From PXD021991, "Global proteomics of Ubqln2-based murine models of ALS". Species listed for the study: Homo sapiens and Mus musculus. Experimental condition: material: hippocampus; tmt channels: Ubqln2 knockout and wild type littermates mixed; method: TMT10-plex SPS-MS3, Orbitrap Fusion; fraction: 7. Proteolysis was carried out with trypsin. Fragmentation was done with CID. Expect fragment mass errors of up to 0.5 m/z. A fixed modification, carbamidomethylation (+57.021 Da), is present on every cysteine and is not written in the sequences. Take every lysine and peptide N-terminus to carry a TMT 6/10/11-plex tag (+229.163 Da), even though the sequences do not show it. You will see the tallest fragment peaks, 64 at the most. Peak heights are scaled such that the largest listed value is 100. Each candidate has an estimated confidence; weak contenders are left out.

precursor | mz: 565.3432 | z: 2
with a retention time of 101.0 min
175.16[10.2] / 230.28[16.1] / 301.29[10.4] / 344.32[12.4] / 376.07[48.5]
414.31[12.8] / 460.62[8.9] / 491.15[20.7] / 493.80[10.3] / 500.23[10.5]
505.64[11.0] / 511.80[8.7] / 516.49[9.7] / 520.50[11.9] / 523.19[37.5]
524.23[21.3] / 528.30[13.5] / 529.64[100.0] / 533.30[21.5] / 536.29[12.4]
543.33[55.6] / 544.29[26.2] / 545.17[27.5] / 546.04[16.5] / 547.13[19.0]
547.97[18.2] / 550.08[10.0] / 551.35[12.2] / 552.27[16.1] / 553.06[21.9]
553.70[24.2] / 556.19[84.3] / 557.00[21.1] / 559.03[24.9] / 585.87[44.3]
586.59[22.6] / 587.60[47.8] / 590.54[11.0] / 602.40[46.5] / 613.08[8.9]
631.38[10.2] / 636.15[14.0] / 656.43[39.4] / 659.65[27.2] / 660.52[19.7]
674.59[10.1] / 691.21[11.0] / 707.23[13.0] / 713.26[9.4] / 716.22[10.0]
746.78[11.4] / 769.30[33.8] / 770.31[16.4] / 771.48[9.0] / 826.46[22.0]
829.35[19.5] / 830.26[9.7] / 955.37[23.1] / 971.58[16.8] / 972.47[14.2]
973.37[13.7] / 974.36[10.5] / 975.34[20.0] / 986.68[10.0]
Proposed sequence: ALELLGER - 0.99
Formula: C47[13C]4H89N12[15N]O15 | Mass error: +1.1 ppm | Explained intensity: 31% | From protein: ATP-binding cassette sub-family A member 7 (Abca7, Q91V24) | Protein positions: 422-429 | Stretches of unproven order: none
Labelled peaks: 556.19 is parent-18(2+), 543.33 is b3, 587.60 is y5, 656.43 is b4, 769.30 is b5, 544.29 is b3 iso1, 955.37 is b7, 826.46 is b6, 829.35 is y7, 770.31 is b5 iso1, 414.31 is b2, 301.29 is b1, 175.16 is y1, 716.22 is y6, 830.26 is y7 iso1